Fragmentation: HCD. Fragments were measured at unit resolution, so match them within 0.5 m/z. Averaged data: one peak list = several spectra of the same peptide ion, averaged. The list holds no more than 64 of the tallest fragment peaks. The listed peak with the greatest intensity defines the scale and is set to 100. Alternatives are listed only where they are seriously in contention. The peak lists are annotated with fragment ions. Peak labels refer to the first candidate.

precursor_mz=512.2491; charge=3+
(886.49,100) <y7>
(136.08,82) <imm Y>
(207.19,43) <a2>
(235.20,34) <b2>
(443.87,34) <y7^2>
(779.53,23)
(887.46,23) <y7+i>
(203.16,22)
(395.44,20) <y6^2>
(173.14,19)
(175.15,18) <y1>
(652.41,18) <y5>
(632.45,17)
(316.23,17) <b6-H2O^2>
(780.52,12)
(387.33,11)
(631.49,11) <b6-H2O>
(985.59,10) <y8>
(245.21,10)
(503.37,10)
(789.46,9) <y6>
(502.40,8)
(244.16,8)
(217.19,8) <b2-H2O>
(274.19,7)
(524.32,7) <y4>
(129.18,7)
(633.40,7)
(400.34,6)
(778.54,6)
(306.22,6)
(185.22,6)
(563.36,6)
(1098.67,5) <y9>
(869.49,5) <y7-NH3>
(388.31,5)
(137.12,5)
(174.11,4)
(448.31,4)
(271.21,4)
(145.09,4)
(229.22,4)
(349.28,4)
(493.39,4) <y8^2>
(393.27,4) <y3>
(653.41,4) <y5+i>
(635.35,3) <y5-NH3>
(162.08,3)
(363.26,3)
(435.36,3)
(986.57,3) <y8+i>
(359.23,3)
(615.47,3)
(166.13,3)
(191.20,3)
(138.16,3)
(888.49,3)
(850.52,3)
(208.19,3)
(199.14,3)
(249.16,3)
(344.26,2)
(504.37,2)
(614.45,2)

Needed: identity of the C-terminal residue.
Arginine, i.e. R.

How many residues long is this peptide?
Number of residues: 13.

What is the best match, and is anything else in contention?
YAAMLVPHQMSMR [99%]

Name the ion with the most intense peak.
The peak at m/z 886.49 comes from y7, that is, the last 7 residues (PHQMSMR), charge 1+.